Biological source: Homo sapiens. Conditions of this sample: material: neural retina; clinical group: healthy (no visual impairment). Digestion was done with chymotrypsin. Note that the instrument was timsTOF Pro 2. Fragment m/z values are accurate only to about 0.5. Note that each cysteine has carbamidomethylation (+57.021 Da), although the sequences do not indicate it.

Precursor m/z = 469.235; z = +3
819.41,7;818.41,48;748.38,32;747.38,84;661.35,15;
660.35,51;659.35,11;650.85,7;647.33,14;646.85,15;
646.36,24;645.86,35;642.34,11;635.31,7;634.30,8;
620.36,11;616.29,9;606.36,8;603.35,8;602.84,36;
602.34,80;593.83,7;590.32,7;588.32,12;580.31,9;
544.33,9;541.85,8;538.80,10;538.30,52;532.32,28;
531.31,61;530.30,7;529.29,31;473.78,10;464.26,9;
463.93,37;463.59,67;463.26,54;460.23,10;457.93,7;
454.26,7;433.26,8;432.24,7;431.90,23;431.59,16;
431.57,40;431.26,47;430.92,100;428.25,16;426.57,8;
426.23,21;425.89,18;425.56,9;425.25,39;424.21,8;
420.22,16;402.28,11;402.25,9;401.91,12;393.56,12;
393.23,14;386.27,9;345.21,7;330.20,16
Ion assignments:
330.20	b_6++
402.28	y_3
431.26	y_11+++
460.23	b_4
463.59	precursor-H2O+++
473.78	y_8++
531.31	y_4
532.32	y_4 M+1
538.30	y_9++
588.32	b_5
602.34	y_10++
642.34	y_5-H2O or b_6-NH3
645.86	y_11++
659.35	b_6
660.35	y_5
661.35	y_5 M+1
747.38	y_6
748.38	y_6 M+1
818.41	y_7
819.41	y_7 M+1
Putative peptide: DSKEKASEERNL
P(correct): 0.99
Elemental formula: C56H96N18O24 | Calculated mass: 1404.6845 Da | Bond coverage: 9 of 11 | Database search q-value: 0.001 | Species: Homo sapiens | Measured neutral mass: 1404.683 Da